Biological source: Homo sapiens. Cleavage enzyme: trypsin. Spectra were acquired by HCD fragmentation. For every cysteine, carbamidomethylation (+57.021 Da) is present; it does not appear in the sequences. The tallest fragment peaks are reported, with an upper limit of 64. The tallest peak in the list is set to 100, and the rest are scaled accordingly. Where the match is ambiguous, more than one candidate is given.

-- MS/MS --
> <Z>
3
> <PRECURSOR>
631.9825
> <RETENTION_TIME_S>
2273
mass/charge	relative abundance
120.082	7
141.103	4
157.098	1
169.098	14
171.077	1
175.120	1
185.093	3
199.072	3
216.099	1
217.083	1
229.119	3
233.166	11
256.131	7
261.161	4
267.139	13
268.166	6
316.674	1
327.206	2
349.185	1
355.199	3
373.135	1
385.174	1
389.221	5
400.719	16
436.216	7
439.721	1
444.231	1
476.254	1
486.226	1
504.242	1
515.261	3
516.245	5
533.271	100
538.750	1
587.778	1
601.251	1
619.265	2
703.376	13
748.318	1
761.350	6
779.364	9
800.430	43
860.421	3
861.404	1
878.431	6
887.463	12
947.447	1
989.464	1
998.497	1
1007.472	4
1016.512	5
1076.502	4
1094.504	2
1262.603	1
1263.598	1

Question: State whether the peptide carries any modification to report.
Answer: No, none.

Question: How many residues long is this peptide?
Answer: Residue count: 18.

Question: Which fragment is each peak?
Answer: 175.120 is y1 +R, 349.185 is y3 +SS, 436.216 is y4 +S, 533.271 is y5 +P, 267.139 is y5++, 316.674 is y6++ +V, 703.376 is y7 +A, 800.430 is y8 +P, 400.719 is y8++, 887.463 is y9 +S, 444.231 is y9++, 1016.512 is y10 +E, 261.161 is b2 +FL, 389.221 is b3 +Q, 476.254 is b4 +S, 779.364 is b7 +SSE, 878.431 is b8 +V, 1007.472 is b9 +E, 1094.504 is b10 +S, 1262.603 is b12 +PA, 515.261 is y5-H2O, 516.245 is y5-NH3, 998.497 is y10-H2O, 761.350 is b7-H2O, 860.421 is b8-H2O, 861.404 is b8-NH3, 989.464 is b9-H2O, 1076.502 is b10-H2O, 233.166 is a2, 141.103 is PA-CO internal, 157.098 is SP-CO internal, 169.098 is PA internal, 185.093 is SP internal, 199.072 is SE-H2O internal, 216.099 is QS internal, 217.083 is SE internal, 229.119 is EV internal, 256.131 is SPA internal, 268.166 is PAV internal, 355.199 is SPAV internal, 385.174 is ESPA internal, 120.082 is imm F, 1263.598 is b12 M+1

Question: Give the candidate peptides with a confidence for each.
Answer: FLQSSSEVESPAVPSSSR (99%)

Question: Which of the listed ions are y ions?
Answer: y1, y3, y4, y5, y6, y7, y8, y9 and y10.

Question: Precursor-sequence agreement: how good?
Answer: The deviation from the calculated m/z of 631.9778 is +7.4 ppm.